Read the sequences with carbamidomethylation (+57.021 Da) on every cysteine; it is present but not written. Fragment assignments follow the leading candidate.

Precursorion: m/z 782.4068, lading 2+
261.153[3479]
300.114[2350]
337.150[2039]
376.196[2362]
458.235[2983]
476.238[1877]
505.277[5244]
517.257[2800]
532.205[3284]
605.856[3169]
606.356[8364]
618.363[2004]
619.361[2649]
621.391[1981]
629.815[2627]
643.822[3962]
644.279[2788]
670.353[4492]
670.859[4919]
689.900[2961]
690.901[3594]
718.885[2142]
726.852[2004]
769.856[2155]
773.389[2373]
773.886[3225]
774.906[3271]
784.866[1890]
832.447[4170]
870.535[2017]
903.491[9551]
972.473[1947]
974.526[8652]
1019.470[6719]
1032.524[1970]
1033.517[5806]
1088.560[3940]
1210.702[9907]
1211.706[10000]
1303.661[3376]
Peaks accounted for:
505.277  y5
618.363  y6
832.447  y8
903.491  y9
974.526  y10
1088.560  y11
1303.661  y13
643.822  y13-NH3 2+
458.235  b4-H2O
773.886  parent-NH3 2+
Peptide: FINTNAADVIMGVAK [high, 99%]
Chemical formula: C69H114N18O21S; Precursor mass error: -8.7 ppm; Share of listed intensity explained: 30%; Neutral mass: 1562.799 Da; Termini: one end was not made by the enzyme; Order taken from the database: F1-I2, N3-T4, D8-V9, M11-K15

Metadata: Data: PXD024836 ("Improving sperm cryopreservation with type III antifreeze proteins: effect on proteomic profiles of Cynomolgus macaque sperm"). Sample conditions: organism: Macaca fascicularis; material: sperm. The sample was digested using trypsin. Data acquired on timsTOF Pro.